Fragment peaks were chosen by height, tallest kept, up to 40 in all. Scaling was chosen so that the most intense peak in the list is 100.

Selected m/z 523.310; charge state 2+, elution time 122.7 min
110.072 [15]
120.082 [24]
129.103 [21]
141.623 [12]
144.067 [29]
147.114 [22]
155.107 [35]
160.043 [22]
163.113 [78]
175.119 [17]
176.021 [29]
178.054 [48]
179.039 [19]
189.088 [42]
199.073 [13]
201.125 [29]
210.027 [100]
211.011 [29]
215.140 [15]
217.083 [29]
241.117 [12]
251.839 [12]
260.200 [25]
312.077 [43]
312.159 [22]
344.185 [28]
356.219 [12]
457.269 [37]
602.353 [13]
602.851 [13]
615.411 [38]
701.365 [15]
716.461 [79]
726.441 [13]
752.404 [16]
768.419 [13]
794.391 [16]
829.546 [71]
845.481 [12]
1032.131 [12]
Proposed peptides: {"DTLTLEILK": 0.99}
Elemental formula: C47H84N10O16 | Monoisotopic mass: 1044.6067 Da | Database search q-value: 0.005 | Precursor neutral mass: 1044.605 Da | Residues whose order the peaks leave open: D1-T2, L5-I7
Ion assignments: 716.46 [y6+], 829.55 [y7+], 189.09 [a2+], 615.41 [y5+], 457.27 [int(LTLE)], 217.08 [b2+], 344.19 [int(TLE)], 260.20 [y2+], 147.11 [y1+], 312.16 [b3-H2O+], 129.10 [y1-H2O+], 199.07 [b2-H2O+], 768.42 [b7-H2O+], 356.22 [int(LEI)]

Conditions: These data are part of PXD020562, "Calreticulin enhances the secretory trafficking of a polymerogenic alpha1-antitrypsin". Source species: Homo sapiens. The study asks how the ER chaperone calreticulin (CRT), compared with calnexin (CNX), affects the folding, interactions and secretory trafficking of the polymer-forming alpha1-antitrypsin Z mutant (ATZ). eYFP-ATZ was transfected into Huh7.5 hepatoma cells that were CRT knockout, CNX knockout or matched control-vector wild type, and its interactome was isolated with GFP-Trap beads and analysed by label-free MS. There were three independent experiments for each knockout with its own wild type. Recorded for this sample: strain: Huh7.5; material: hepatoma cells; treatment: transfected with eYFP-ATZ; extract: GFP-Trap pull-down of eYFP-ATZ. The digesting enzyme was trypsin. Fragment ions were generated by HCD.